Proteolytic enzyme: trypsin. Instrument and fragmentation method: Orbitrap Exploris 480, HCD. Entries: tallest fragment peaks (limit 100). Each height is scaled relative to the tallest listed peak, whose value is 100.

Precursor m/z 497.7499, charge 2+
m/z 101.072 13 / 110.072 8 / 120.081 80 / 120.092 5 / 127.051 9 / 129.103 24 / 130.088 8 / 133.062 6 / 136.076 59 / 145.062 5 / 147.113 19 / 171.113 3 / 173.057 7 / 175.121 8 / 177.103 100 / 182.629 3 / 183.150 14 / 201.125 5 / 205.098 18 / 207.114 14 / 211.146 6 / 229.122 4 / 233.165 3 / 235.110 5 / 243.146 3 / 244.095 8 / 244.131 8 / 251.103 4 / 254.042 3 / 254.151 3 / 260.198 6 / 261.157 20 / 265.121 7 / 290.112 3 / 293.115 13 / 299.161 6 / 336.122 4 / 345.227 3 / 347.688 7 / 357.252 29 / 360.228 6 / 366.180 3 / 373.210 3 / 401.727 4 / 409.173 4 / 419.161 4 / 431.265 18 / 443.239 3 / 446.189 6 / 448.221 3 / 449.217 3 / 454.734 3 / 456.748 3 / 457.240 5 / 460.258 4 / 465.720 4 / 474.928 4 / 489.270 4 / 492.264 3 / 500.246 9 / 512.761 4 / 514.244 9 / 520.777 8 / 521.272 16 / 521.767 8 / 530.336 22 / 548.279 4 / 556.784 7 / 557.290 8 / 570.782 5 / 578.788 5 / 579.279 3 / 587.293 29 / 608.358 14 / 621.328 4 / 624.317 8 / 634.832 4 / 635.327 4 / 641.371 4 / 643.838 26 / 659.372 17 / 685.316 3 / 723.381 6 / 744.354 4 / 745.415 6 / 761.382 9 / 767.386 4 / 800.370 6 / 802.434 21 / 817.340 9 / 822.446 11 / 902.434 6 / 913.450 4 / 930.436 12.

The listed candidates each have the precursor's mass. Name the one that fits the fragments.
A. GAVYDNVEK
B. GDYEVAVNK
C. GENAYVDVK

B, that is, GDYEVAVNK.

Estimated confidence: very high
Interpreted peaks: 147.113 -> y1; 261.157 -> y2; 360.228 -> y3; 431.265 -> y4; 530.336 -> y5; 659.372 -> y6; 822.446 -> y7; 173.057 -> b2; 336.122 -> b3; 129.103 -> y1-H2O; 130.088 -> y1-NH3; 243.146 -> y2-H2O; 244.131 -> y2-NH3; 641.371 -> y6-H2O; 145.062 -> a2; 136.076 -> Imm-Y
Likely interfering peptide: GFLDQQGHGGHPIK, charge 3, m/z 497.59; its peaks: 205.098 -> b2; 260.198 -> y2; 357.252 -> y3; 608.358 -> y6; 745.415 -> y7; 802.434 -> y8